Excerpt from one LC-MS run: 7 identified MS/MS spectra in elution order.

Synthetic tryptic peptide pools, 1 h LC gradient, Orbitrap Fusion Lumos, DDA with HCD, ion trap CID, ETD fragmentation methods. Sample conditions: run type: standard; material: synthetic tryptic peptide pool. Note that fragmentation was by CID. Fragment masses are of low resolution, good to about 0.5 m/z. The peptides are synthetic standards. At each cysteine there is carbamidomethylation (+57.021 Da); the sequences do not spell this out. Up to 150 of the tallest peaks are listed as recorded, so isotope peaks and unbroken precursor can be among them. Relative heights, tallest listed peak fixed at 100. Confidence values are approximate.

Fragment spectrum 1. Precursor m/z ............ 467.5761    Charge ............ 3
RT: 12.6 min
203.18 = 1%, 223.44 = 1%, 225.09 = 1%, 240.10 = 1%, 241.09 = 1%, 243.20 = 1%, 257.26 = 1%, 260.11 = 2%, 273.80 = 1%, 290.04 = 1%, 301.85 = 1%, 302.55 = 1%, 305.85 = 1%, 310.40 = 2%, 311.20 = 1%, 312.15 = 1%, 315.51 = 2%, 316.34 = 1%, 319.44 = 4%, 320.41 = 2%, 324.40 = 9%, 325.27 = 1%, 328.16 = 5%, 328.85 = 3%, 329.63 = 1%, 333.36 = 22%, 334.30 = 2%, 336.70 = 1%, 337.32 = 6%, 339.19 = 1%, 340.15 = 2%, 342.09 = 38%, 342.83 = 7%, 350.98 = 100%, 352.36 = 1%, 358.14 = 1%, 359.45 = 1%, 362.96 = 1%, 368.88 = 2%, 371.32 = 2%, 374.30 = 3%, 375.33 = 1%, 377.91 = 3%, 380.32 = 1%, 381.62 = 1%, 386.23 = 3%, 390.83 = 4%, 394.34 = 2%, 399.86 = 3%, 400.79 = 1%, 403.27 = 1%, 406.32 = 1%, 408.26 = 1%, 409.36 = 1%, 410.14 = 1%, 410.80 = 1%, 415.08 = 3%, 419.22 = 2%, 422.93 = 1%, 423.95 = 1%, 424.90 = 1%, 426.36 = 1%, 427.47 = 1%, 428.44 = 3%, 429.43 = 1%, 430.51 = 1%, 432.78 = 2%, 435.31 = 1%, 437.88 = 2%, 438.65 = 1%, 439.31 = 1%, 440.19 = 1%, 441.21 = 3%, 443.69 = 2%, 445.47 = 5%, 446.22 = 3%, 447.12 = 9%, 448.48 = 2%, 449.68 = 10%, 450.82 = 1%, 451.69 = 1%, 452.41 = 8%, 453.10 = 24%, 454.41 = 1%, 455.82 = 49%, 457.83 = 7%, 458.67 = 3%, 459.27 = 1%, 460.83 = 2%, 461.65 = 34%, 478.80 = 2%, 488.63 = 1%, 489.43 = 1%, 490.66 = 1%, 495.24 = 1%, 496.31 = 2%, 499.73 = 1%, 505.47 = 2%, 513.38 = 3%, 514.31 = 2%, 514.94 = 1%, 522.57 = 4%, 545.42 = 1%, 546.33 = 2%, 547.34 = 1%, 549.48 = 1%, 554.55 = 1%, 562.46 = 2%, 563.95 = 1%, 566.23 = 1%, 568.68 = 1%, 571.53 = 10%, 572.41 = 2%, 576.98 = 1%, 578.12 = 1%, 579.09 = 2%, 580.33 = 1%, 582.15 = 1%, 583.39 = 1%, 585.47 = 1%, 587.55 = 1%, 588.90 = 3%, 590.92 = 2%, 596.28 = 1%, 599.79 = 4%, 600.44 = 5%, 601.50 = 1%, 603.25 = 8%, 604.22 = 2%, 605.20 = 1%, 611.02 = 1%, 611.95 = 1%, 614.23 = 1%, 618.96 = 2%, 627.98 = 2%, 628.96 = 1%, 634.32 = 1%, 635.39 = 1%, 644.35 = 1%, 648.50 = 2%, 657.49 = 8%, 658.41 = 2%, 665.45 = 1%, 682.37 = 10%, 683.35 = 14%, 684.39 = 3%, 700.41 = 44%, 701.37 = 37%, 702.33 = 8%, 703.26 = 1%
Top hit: SN(deam)GPRSTPGTAVQK, 0.98
Backbone bonds with an ion: 7 of 13; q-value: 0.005
Fragment ions:
y7++	350.98
y3	374.30
y3 M+1	375.33
precursor-H2O+++	461.65
b5	513.38
y5	546.33
y11++	571.53
y6	603.25
y6 M+1	604.22
y13++	657.49
y7-H2O	682.37
b7-H2O or y7-NH3	683.35
y7	700.41

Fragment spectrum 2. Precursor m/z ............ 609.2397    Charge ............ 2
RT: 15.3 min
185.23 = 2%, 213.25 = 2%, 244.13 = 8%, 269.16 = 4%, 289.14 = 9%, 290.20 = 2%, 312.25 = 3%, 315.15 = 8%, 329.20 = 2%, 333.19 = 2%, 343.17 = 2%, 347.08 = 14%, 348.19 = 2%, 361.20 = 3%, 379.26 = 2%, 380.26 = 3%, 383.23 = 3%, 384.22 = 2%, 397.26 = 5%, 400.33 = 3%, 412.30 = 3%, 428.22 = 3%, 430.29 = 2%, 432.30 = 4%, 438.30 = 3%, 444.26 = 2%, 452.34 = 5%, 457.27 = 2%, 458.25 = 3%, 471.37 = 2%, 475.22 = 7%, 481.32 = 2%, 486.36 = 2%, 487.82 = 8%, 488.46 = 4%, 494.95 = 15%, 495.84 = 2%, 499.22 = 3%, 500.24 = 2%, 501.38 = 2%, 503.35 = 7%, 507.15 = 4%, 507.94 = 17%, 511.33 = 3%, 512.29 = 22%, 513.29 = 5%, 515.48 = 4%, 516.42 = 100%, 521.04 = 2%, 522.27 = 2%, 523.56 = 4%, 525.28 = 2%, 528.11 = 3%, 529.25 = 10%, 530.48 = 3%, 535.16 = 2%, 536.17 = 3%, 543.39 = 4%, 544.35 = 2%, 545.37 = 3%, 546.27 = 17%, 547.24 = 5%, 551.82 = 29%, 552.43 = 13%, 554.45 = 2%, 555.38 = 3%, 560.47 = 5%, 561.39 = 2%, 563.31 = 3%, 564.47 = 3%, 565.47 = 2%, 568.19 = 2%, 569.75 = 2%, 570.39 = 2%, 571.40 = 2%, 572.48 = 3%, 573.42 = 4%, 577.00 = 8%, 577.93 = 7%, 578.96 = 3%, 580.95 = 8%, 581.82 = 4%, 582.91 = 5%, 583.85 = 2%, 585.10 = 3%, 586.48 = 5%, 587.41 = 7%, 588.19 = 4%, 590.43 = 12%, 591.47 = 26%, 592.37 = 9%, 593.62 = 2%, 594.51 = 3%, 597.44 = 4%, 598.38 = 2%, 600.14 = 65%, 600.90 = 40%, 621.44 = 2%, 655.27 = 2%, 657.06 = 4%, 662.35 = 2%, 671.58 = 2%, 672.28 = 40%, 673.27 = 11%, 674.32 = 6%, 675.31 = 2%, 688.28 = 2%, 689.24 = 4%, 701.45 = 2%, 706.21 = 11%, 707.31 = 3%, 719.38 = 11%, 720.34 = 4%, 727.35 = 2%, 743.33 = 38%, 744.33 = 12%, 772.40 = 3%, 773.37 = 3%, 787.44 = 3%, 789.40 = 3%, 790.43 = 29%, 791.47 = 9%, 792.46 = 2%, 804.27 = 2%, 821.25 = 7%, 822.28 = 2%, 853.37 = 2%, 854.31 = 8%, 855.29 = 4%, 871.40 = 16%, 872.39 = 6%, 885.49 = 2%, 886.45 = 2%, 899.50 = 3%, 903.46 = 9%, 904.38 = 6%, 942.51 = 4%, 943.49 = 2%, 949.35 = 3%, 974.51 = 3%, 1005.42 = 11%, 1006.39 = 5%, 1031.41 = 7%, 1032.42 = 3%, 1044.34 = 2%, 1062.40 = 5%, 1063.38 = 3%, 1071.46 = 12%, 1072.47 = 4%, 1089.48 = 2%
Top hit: GECQACDQLH, 0.99
Backbone bonds with an ion: 9 of 9; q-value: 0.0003
Fragment ions:
y2	269.16
b3	347.08
y3-H2O	379.26
y3-NH3	380.26
y3	397.26
b4-NH3	458.25
b4	475.22
y4	512.29
y4 M+1	513.29
y8++	516.42
b5-NH3	529.25
b5	546.27
b5 M+1	547.24
y9++	580.95
precursor-H2O++	600.14
y5-NH3	655.27
y5	672.28
y5 M+1	673.27
b6-H2O	688.28
b6-NH3	689.24
b6	706.21
b6 M+1	707.31
y6	743.33
y6 M+1	744.33
b7-NH3	804.27
b7	821.25
b7 M+1	822.28
y7-H2O	853.37
y7	871.40
y7 M+1	872.39
b8	949.35
y8	1031.41
y8 M+1	1032.42
b9	1062.40
b9 M+1	1063.38

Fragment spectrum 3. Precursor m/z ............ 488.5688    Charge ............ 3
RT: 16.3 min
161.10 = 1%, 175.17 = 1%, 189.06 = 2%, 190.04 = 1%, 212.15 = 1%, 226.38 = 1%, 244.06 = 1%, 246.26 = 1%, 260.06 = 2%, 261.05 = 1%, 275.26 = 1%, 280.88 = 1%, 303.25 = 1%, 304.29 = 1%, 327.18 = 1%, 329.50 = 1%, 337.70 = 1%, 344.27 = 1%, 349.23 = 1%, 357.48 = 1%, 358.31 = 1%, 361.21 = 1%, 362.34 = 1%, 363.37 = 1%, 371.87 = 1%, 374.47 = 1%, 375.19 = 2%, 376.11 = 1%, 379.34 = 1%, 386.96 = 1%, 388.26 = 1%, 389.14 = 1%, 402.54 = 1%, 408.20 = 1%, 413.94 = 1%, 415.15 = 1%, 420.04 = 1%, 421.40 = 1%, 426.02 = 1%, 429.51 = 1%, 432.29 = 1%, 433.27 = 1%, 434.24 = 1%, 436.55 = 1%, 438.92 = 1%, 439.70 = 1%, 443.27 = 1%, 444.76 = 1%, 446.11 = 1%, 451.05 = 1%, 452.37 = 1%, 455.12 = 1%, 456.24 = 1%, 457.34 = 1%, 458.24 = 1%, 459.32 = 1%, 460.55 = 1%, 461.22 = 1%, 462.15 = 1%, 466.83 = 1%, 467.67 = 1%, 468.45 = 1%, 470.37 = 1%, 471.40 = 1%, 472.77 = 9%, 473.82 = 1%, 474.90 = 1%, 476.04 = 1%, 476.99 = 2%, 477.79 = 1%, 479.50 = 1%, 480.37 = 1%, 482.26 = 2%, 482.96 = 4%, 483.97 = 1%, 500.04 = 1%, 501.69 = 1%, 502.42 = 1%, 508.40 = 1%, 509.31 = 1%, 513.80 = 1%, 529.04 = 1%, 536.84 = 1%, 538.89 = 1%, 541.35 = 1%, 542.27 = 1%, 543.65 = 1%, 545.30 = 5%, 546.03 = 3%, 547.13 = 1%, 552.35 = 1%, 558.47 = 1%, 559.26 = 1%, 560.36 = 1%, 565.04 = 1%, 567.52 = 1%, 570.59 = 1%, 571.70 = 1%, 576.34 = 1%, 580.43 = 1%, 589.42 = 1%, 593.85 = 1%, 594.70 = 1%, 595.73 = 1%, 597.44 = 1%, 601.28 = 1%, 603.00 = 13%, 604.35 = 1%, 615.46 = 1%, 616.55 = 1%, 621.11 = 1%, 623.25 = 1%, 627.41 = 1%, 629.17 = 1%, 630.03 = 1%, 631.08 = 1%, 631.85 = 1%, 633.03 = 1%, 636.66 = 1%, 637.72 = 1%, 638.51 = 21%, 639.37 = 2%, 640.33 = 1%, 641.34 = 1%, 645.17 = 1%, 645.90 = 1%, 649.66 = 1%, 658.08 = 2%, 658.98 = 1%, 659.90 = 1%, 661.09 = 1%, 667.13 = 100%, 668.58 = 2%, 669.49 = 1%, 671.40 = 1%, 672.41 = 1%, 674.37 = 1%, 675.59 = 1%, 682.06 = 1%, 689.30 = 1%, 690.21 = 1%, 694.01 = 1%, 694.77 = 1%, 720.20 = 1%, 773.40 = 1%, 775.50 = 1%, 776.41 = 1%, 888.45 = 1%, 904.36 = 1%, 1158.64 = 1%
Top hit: MGADSNITNKAGER, 0.99
Backbone bonds with an ion: 4 of 13; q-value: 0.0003
Fragment ions:
b2	189.06
precursor-H2O+++	482.96
y10++	545.30
y11++	603.00
y12++	638.51
y13++	667.13

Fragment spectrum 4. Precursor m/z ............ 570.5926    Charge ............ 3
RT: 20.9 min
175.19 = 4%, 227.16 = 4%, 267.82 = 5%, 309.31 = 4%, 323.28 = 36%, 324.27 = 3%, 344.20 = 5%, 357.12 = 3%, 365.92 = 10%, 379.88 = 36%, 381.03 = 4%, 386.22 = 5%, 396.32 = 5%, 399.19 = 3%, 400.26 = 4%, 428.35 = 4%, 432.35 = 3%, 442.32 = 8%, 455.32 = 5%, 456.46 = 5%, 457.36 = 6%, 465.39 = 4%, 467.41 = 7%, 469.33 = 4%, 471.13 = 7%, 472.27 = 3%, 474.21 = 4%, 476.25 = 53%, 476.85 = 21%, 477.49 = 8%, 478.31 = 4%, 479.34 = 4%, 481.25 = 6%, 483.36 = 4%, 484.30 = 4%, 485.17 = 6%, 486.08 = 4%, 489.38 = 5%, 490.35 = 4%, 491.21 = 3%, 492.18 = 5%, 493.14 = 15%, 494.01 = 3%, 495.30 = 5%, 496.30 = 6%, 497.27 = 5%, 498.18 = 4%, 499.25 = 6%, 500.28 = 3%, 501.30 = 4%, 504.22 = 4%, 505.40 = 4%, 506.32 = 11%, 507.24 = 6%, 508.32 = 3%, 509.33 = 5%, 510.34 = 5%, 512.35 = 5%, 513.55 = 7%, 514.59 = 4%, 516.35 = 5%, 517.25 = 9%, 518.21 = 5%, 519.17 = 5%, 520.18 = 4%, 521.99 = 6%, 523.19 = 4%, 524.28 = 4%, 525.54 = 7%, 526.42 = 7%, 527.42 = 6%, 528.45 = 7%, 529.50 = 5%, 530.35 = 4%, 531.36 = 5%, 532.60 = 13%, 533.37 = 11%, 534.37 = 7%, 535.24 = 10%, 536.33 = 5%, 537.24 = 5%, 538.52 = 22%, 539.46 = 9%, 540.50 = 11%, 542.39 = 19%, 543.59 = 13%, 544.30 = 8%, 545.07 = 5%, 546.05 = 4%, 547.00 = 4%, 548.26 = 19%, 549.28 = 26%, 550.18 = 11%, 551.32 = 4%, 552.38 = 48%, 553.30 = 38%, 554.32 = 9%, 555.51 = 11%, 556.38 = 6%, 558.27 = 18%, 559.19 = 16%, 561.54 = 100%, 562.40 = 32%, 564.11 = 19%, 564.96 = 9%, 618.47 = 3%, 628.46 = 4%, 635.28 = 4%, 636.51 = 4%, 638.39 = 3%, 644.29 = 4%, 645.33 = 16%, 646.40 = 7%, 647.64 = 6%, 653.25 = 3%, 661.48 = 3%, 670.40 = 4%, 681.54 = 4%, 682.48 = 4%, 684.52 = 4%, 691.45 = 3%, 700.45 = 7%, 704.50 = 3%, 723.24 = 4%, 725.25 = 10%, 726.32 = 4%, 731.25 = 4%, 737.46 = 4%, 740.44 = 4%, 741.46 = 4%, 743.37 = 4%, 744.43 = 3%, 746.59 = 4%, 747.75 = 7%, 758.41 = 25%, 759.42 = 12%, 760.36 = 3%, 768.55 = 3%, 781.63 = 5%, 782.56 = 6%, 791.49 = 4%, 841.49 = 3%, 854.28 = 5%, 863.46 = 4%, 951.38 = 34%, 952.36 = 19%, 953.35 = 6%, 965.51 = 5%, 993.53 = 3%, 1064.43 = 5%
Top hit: HEHLQLPESECSDK picked at isotope +1, 0.99
Backbone bonds with an ion: 5 of 13
Fragment ions:
b5++	323.28
b6++	379.88
y8++	476.25
b8++	493.14
b4	517.25
y9++	532.60
b5	645.33
b5 M+1	646.40
y6	725.25
y6 M+1	726.32
b6	758.41
b6 M+1	759.42
y7	854.28
y8	951.38
y8 M+1	952.36
y9	1064.43

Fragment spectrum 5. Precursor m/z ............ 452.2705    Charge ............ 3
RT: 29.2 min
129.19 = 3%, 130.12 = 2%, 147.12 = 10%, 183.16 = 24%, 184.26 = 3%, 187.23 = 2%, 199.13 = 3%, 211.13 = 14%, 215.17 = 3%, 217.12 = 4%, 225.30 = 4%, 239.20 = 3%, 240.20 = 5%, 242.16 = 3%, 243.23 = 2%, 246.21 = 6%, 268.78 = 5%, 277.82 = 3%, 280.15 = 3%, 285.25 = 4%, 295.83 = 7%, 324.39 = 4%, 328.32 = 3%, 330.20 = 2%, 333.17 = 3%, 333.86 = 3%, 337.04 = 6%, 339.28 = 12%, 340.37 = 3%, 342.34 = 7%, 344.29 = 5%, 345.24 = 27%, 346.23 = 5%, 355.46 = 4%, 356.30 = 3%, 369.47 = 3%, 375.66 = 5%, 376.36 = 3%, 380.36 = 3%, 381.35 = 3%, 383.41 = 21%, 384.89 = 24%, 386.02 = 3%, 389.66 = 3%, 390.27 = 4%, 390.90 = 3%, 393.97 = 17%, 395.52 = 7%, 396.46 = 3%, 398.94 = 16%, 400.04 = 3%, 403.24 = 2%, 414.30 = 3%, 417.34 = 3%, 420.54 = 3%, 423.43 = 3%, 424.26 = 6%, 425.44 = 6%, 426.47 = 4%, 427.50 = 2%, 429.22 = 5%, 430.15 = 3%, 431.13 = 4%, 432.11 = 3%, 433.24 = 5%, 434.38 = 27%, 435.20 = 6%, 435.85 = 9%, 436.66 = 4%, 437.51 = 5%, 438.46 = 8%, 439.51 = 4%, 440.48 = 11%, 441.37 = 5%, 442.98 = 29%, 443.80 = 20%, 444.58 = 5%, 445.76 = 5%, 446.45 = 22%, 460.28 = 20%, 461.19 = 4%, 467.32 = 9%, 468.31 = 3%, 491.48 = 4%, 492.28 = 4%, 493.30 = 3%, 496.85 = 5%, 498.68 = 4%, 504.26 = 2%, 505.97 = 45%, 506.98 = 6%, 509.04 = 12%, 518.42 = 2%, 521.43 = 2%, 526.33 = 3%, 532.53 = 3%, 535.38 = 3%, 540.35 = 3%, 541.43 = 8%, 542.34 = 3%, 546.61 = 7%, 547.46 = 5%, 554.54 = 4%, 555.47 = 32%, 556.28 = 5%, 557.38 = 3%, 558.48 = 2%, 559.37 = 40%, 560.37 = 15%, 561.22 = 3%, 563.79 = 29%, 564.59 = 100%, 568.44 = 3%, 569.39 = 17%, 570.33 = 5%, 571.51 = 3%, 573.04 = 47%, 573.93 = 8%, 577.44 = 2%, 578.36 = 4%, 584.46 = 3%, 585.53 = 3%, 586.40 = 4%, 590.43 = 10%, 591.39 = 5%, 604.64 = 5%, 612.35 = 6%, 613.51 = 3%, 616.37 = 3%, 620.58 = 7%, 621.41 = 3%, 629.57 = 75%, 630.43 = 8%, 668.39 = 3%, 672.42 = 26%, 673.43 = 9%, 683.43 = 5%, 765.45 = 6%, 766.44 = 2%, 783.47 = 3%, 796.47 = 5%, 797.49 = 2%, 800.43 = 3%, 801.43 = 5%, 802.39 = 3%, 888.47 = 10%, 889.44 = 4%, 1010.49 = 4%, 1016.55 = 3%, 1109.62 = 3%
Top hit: PLQKSEIVDVVK, 0.99
Backbone bonds with an ion: 11 of 11; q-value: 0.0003
Fragment ions:
y1	147.12
a2	183.16
b2	211.13
y2	246.21
b3	339.28
y3	345.24
b7++	398.94
y8-H2O++	435.85
precursor-H2O+++	446.45
y4	460.28
y4 M+1	461.19
b4	467.32
b4 M+1	468.31
b9++	505.97
y9++	509.04
y5-H2O	541.43
b10++	555.47
y5	559.37
y5 M+1	560.37
y10-H2O++	563.79
y10++	573.04
y11++	629.57
y6	672.42
y6 M+1	673.43
b6	683.43
b7	796.47
b7 M+1	797.49
y7	801.43
y7 M+1	802.39
y8	888.47
y8 M+1	889.44
b9	1010.49
y9	1016.55
b10	1109.62

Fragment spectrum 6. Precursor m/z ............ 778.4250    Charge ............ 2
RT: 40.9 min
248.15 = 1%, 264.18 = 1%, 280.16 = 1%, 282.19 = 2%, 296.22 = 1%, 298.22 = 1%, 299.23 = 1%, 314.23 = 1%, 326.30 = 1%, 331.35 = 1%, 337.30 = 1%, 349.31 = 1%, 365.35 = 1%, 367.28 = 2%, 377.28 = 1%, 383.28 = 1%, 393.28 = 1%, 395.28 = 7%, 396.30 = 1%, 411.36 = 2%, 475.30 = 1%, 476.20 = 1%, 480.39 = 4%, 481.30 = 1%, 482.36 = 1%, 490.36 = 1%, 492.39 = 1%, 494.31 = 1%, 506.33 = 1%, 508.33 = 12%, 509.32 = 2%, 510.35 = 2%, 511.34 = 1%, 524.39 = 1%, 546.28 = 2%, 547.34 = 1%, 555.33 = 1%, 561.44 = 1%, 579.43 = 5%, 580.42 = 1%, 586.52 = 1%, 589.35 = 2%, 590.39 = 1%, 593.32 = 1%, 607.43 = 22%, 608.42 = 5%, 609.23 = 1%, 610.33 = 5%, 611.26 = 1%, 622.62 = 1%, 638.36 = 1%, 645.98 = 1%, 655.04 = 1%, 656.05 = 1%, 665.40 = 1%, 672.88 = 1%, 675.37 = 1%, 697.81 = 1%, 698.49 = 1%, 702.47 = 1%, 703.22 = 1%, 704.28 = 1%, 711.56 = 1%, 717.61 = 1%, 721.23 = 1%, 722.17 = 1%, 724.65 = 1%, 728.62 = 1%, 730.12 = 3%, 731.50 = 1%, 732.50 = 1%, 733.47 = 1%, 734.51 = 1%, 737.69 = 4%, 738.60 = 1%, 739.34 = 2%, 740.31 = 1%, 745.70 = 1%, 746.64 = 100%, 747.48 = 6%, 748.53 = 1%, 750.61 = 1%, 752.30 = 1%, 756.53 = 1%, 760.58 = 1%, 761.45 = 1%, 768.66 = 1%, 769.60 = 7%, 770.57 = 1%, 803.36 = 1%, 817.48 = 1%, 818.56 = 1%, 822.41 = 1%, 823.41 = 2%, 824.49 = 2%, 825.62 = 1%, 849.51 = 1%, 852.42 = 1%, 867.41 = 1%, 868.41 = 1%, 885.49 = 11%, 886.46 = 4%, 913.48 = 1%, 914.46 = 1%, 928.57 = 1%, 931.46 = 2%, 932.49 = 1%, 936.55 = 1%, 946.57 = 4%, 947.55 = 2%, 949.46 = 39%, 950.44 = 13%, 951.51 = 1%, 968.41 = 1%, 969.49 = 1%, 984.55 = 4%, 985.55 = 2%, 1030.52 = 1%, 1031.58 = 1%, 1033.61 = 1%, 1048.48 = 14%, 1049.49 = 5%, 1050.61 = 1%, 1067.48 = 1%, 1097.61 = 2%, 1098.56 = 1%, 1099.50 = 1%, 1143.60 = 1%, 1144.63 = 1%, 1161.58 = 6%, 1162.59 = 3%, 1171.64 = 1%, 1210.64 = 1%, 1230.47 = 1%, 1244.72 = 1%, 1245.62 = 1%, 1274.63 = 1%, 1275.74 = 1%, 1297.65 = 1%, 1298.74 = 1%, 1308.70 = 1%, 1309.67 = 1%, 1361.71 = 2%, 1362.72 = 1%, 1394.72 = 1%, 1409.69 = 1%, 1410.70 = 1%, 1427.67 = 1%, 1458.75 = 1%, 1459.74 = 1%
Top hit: PPSLIVPLESQM(ox)TK, 0.99
Backbone bonds with an ion: 4 of 13; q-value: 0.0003
Fragment ions:
a5	480.39
b5	508.33
b5 M+1	509.32
a6	579.43
b6	607.43
b6 M+1	608.42
y5	610.33
y5 M+1	611.26
y13++	730.12
precursor-H2O++	769.60
y8-H2O	931.46
y8-H2O M+1	932.49
b9	946.57
b9 M+1	947.55
y8	949.46
y8 M+1	950.44
y9	1048.48
y9 M+1	1049.49

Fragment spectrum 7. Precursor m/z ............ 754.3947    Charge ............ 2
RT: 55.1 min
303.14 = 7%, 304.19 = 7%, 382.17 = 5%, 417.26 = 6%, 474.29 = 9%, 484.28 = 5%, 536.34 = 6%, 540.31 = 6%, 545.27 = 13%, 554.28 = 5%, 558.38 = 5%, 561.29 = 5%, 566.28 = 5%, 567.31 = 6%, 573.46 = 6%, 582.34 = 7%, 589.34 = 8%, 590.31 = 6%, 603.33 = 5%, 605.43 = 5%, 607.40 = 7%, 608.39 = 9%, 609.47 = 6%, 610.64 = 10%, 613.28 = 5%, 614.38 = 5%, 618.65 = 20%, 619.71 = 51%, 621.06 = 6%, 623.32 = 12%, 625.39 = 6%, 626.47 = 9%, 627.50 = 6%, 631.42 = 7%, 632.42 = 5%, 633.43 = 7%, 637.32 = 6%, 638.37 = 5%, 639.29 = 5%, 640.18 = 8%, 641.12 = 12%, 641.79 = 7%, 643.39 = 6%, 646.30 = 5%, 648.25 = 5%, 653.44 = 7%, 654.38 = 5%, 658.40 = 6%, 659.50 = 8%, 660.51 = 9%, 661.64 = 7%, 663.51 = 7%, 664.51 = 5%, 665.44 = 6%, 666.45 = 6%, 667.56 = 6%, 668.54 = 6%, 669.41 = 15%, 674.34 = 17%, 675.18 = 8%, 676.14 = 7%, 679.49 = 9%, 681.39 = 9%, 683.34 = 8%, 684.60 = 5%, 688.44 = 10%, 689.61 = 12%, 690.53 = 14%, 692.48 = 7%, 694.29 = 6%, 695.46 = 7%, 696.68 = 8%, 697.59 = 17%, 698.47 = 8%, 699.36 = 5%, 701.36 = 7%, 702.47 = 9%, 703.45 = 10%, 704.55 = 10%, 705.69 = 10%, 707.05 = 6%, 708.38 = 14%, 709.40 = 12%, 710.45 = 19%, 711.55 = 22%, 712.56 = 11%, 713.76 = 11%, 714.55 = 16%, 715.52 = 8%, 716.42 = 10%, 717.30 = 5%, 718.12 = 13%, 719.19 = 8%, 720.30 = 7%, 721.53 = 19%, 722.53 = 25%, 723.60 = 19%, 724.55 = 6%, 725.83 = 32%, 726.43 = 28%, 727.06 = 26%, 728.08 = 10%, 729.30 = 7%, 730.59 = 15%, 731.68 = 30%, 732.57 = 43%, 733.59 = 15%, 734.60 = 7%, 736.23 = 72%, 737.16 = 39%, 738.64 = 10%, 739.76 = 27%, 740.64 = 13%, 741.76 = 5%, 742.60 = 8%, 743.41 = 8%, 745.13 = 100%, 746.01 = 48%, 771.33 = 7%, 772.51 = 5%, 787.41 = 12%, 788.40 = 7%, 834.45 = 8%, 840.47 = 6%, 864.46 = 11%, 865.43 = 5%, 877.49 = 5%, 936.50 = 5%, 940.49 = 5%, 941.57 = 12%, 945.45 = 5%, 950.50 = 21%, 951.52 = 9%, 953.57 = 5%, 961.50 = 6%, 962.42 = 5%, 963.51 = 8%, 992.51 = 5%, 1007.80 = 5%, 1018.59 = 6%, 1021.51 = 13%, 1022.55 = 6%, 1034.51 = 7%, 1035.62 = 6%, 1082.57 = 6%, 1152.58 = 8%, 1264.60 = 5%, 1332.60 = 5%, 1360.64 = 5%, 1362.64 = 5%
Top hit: ELLMAYLEADALR, 0.99
Backbone bonds with an ion: 7 of 12; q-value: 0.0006
Fragment ions:
y4	474.29
b5-H2O	540.31
y5	545.27
b5	558.38
y6	674.34
y6 M+1	675.18
b6-H2O	703.45
b6	721.53
precursor-H2O++	745.13
y7	787.41
y7 M+1	788.40
b7	834.45
b8-H2O	945.45
y8	950.50
y8 M+1	951.52
b8	963.51
y9	1021.51
y9 M+1	1022.55
b9	1034.51
b9 M+1	1035.62
y10	1152.58